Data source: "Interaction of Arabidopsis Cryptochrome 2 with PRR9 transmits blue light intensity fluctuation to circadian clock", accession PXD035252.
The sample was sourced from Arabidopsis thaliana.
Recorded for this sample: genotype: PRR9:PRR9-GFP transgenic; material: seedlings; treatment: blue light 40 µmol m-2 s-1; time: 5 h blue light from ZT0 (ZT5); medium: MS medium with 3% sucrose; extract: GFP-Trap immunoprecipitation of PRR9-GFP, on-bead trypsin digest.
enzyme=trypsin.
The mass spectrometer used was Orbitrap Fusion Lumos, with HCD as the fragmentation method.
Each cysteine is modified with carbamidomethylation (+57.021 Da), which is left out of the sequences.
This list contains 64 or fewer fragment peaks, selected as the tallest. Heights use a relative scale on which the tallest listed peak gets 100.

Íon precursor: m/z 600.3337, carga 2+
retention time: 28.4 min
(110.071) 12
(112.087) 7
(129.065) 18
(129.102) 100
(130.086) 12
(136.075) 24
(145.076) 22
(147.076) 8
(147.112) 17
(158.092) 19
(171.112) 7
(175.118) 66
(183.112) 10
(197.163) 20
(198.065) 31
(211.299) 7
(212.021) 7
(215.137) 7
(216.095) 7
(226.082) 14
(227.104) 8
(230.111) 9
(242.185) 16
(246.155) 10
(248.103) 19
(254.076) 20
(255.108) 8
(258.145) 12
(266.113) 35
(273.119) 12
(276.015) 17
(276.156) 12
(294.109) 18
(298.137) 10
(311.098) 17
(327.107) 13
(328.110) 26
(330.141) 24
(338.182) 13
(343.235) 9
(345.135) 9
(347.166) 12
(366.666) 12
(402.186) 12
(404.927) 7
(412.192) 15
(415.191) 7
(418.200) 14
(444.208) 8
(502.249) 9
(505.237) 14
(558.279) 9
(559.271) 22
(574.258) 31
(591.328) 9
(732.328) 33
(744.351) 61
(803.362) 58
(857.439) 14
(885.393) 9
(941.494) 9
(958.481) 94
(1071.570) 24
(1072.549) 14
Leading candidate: KITIGQGPEEK (0.99)
PTMs: none; Elemental formula: C52H90N14O18; Bond coverage: 8 of 10; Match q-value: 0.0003; Observed mass: 1198.653 Da
Peak assignments: y1 (147.112); y2 (276.156); y4 (502.249); y5 (559.271); y7 (744.351); y8 (857.439); y9 (958.481); y10 (1071.570); b2 (242.185); b3 (343.235); y1-H2O (129.102); y1-NH3 (130.086); y2-H2O (258.145); prec-H2O^2+ (591.328)